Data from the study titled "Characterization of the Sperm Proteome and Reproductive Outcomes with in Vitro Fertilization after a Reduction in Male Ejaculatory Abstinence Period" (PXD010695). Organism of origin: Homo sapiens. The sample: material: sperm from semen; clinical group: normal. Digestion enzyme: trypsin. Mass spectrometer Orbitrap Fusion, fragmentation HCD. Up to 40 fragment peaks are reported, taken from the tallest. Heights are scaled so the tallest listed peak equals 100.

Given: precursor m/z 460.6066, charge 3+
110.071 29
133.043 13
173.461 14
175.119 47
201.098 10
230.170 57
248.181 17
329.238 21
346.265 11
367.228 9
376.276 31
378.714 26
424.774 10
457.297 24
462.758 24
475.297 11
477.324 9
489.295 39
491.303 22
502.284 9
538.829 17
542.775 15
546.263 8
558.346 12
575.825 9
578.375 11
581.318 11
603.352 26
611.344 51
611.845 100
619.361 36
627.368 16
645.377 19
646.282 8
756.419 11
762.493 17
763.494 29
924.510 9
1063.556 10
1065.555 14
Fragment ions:
175.119  y1 +R
424.774  b3²⁺ +[+229.1629]-FK[+229.1629]N
489.295  b4²⁺ +E
538.829  b5²⁺ +V
603.352  b6²⁺ +E
230.170  intact tag
First choice: [+229.1629]-FK[+229.1629]NEVER [fair]; else [+229.1629]-FK[+229.1629]NELDR [speculative]
Another sequence also explains some of the peaks.
Measured neutral mass: 1378.798 Da
Apparently also in the isolation window: [+229.1629]-VQTSLC[+57.0215]PAHQDK[+229.1629] (4+, m/z 461.25): y1 376.276, b2 457.297, y2 491.303, b3 558.346, y3 619.361, b4 645.377, y4 756.419, y6 924.510